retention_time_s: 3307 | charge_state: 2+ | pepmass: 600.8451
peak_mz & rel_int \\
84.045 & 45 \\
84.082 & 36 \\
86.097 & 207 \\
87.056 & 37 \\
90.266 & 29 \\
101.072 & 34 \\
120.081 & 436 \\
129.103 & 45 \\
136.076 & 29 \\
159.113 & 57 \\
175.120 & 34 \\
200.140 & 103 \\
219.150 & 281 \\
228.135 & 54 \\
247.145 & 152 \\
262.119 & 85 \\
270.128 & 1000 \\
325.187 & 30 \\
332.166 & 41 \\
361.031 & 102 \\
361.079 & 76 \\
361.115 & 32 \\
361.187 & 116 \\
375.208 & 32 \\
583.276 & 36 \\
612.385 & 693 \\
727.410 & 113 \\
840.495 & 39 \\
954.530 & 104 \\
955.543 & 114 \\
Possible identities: {"VFNLDPINIR": "high"}
Molecular formula: C55H89N15O15
Intensity explained: 59%
Cleavages seen: 5 of 9
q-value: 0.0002
Order not fixed by the main ion series: V1-F2, P6-I9
Ion assignments:
mz,ion
86.097,immonium L/I
87.056,immonium N
120.081,immonium F
175.120,y_1
200.140,int NL-CO
219.150,a_2
228.135,int NL
247.145,b_2
262.119,int FN
325.187,int PIN
361.187,b_3
612.385,y_5
727.410,y_6
840.495,y_7
954.530,y_8

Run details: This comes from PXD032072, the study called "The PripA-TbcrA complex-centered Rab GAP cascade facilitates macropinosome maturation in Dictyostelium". Biological source: Dictyostelium discoideum. Proteins were proteolysed with trypsin. The measurements used Q Exactive as the mass spectrometer and HCD for fragmentation.